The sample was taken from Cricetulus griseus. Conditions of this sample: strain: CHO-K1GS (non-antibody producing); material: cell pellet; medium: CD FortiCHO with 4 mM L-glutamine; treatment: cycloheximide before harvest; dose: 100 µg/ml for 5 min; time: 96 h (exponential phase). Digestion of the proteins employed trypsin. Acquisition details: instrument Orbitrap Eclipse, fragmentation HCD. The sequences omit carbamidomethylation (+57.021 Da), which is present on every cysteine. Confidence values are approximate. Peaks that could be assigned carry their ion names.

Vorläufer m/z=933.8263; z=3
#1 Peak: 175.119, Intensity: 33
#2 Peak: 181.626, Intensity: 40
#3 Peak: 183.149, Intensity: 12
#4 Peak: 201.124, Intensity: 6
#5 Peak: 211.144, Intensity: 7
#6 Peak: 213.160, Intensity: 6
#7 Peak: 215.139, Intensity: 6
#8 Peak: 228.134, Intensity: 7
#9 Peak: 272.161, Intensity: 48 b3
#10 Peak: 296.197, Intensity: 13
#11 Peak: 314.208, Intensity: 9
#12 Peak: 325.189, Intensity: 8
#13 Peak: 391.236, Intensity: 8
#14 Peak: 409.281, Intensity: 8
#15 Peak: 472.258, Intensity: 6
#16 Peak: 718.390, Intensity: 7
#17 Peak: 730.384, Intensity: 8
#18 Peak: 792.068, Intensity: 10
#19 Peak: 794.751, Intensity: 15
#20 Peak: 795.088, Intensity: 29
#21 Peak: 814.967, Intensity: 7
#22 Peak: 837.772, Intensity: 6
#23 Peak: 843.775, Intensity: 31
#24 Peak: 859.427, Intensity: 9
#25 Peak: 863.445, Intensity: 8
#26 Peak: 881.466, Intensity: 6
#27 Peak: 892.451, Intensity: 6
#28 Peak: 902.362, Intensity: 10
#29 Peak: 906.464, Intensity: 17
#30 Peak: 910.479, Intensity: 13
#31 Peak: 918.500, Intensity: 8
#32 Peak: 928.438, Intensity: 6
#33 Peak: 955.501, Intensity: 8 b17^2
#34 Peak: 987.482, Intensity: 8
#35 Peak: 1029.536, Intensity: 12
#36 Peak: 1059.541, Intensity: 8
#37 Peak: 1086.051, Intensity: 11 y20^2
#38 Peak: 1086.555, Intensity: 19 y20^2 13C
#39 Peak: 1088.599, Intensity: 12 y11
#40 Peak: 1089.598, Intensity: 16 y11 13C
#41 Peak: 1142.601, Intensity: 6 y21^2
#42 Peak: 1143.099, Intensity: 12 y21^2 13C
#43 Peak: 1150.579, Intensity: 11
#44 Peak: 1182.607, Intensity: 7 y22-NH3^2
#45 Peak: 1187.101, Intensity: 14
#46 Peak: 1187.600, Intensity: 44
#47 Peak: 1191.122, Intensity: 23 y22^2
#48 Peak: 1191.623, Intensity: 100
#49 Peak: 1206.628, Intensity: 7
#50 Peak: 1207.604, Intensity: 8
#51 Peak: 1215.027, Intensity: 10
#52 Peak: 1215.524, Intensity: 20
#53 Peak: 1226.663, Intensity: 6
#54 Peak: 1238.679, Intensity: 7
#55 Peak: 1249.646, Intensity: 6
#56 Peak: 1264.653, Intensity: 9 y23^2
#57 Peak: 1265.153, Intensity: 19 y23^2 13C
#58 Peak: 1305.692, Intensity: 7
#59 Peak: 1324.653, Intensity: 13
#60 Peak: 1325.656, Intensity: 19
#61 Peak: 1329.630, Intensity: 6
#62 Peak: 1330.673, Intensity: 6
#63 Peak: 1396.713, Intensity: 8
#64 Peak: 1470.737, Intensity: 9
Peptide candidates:
1. TGIFPLNFVELVEDHPTSGANILSTK (prob. 0.60)
Measured neutral mass: 2798.457 Da